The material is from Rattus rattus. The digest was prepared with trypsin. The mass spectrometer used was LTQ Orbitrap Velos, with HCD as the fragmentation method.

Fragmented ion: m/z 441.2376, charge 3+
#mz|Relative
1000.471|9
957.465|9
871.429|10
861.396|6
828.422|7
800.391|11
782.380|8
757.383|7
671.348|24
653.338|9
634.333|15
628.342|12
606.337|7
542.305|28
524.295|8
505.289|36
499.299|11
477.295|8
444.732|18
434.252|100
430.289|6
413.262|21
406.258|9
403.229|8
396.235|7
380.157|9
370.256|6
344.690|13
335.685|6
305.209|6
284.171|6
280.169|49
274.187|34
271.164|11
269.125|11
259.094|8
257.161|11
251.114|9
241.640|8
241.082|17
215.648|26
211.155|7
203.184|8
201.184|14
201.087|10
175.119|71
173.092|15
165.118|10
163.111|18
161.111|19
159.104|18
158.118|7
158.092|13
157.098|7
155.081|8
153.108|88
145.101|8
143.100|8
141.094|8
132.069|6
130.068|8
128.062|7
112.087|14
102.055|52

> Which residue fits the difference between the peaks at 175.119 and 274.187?
Between the peaks lies a gap of 99.068, matching valine (V), for which the residue mass is 99.068.

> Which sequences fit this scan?
* (itraq8)-EAEEERVR [0.99]

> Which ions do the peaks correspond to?
102.055 [Imm-E], 112.087 [Imm-R-NH3], 158.092 [y1-NH3], 173.092 [internal AE-CO], 175.119 [y1], 201.087 [internal AE], 215.648 [y3²⁺], 241.082 [internal EE-H2O], 257.161 [y2-NH3], 259.094 [internal EE], 271.164 [y4-H2O²⁺], 274.187 [y2], 280.169 [y4²⁺], 305.209 [cleaved tag], 335.685 [y5-H2O²⁺], 344.690 [y5²⁺], 406.258 [a1], 413.262 [y3-NH3], 430.289 [y3], 434.252 [b1], 444.732 [y7²⁺], 477.295 [a2], 505.289 [b2], 542.305 [y4-NH3], 606.337 [a3], 634.333 [b3], 671.348 [y5-NH3], 800.391 [y6-NH3], 871.429 [y7-NH3]

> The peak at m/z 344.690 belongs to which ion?
The peak at m/z 344.690 is y5²⁺: the last 5 residues (EERVR), charge 2+.

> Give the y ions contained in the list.
y1, y2, y3, y4, y5 and y7.

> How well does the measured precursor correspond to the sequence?
The calculated m/z comes out at 441.2386, for an error of -2.3 ppm.

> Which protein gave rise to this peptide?
Tyrosine-protein kinase BAZ1B (Baz1b, A6J0E2, Rattus norvegicus), residues 868 to 875.